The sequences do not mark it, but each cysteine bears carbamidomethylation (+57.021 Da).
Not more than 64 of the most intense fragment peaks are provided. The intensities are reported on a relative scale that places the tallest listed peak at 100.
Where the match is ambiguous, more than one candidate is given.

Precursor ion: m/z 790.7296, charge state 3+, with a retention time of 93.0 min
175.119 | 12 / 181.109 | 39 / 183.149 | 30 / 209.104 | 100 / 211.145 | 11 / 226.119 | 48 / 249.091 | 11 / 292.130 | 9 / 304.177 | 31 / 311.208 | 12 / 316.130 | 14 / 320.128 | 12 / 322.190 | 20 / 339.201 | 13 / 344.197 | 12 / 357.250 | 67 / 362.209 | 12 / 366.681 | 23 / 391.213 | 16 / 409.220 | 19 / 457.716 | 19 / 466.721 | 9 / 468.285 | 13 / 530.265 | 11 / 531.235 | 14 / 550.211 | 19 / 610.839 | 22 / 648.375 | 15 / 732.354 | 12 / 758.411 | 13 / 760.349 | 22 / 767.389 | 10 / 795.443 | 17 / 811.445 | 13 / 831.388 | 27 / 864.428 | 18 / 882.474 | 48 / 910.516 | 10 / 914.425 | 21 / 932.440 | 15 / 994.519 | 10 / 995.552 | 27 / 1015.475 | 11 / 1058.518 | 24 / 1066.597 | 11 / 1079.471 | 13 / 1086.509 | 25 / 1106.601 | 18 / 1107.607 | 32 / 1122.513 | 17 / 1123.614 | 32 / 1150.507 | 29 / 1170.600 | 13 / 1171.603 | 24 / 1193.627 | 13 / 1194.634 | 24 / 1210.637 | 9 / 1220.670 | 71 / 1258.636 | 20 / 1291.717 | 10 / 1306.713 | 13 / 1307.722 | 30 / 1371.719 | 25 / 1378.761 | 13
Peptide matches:
- MRDM(+15.99)PIATM(+15.99)APGALSFYQPLK, 60%
- M(+15.99)RDMPIATM(+15.99)APGALSFYQPLK, 40%
Localization is not certain.
Peak labels (first sequence): {"226.12": "internal-APG", "320.13": "internal-ATM(+15.99)", "339.20": "internal-QPL", "357.25": "y3", "457.72": "b8-H2O++", "466.72": "b8++", "468.29": "y4-NH3", "530.27": "internal-PIATM(+15.99)", "531.24": "b9-H2O++", "550.21": "b4", "610.84": "y11++", "648.38": "y5", "732.35": "a6", "760.35": "b6", "767.39": "b7-CH4SO", "795.44": "y6", "831.39": "b7", "882.47": "y7", "914.43": "b8-H2O", "932.44": "b8", "995.55": "y8", "1015.48": "b9-CH4SO", "1066.60": "y9", "1079.47": "b9", "1086.51": "b10-CH4SO", "1106.60": "y10-NH3", "1122.51": "a10", "1123.61": "y10", "1150.51": "b10", "1220.67": "y11", "1291.72": "y12"}

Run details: This one is from Bombyx mori. Sample details: material: whole animal; time: egg, freshly laid (white); stage: egg. Peptides were generated by digestion with trypsin. Note that the data were acquired on Orbitrap Exploris 480 with HCD fragmentation.